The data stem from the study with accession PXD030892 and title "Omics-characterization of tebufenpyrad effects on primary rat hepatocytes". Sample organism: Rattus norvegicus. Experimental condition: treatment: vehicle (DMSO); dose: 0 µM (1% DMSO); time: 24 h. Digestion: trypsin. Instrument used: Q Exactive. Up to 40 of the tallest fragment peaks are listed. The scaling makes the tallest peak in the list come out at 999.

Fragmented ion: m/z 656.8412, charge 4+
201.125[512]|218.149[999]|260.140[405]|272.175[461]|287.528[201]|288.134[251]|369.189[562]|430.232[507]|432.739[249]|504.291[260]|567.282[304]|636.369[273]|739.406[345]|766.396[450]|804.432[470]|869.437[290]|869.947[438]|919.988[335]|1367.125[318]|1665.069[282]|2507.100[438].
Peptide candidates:
1. VTWIQASTMEELLDLKAQHPDAK (0.90)
Modifications: none
Elemental formula: C116H186N30O37S
Monoisotopic mass: 2623.3316 Da
Error: +1.6 ppm
Intensity explained: 59%
Bonds covered: 8 of 22
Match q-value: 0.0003
From protein: Xanthine dehydrogenase/oxidase (Xdh, P22985)
Protein positions: 233-255
Organism: Rattus norvegicus
Observed mass: 2623.336 Da
Matched peaks: 218.149 -> y2; 369.189 -> b3-H2O; 201.125 -> b2; 430.232 -> y4; 766.396 -> y7; 260.140 -> int(TW-CO); 739.406 -> y13++; 567.282 -> y5; 869.437 -> y15++; 504.291 -> y9++; 288.134 -> int(TW)